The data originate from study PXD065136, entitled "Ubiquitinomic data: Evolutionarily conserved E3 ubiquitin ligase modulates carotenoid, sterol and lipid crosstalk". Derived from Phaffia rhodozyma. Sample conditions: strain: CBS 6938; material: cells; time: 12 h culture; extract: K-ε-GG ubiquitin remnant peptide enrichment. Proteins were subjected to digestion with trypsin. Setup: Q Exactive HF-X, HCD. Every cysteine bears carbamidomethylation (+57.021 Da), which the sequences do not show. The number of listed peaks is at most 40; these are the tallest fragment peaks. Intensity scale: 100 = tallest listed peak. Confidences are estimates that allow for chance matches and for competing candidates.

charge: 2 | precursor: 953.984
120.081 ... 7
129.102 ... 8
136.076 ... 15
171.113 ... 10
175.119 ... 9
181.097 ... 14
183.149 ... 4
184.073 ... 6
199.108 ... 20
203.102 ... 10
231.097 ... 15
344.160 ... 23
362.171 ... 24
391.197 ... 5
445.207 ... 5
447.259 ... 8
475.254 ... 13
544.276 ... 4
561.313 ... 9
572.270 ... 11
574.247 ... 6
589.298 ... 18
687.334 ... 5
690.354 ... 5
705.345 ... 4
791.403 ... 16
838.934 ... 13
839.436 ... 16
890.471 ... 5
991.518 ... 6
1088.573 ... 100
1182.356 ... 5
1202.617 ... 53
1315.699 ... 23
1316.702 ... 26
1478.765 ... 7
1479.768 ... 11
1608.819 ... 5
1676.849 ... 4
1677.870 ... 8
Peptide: TEPTYLNPTVTESWLR (prob. 0.99)
Elemental formula: C86H131N21O28 | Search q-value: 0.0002 | Residues the ladder does not order: T1-E2, P3-T4, S13-L15
Interpreted peaks: 1088.573 y9 | 1202.617 y10 | 1316.702 y11 isotope | 362.171 PTY internal | 1315.699 y11 | 344.160 PTY-18 internal | 199.108 PT internal | 589.298 PTYLN internal | 791.403 y6 | 839.436 y14^2+ isotope | 136.076 Y immonium | 231.097 b2 | 181.097 PT-18 internal | 475.254 PTYL internal | 838.934 y14^2+ | 1479.768 y12 isotope | 203.102 a2 | 171.113 PT-28 internal | 561.313 y4 | 175.119 y1 | 1478.765 y12 | 574.247 b5-18 | 991.518 y8 | 687.334 b6-18 | 391.197 YLN internal | 890.471 y7 | 690.354 y5 | 705.345 b6 | 1676.849 y14